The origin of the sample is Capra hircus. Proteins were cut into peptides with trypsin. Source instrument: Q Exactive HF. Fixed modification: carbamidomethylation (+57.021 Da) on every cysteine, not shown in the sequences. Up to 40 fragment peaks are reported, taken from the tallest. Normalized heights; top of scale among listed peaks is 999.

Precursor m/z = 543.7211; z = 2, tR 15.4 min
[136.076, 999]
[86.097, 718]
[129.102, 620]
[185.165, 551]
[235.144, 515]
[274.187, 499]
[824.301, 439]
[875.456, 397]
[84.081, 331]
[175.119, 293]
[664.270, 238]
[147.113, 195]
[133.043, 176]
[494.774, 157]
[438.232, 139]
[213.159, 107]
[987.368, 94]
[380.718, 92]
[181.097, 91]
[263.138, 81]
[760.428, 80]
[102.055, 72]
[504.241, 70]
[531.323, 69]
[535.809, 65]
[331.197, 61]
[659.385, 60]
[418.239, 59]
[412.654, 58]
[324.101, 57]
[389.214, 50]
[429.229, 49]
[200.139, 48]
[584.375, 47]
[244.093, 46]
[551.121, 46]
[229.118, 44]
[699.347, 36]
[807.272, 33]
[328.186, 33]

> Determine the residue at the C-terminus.
R = arginine.

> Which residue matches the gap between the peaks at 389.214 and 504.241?
For a gap of 115.027, the match is aspartate (D), with residue mass 115.027.

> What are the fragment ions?
175.119 y1, 274.187 y2, 389.214 y3, 504.241 y4, 664.270 y5, 824.301 y6, 412.654 y6++, 987.368 y7, 263.138 b2, 807.272 y6-NH3, 235.144 a2, 324.101 int YC, 551.121 int CCDD, 133.043 imm(C(cam)), 136.076 imm(Y)

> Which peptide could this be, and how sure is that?
VYCCDDVR
Est. probability: 0.99

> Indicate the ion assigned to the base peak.
Identity of m/z 136.076: imm(Y) - the immonium ion of tyrosine.

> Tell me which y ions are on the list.
y1, y2, y3, y4, y5, y6 and y7.

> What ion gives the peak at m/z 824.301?
m/z 824.301 is assigned as y6, that is, the last 6 residues (CCDDVR), charge 1+.

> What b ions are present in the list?
b2.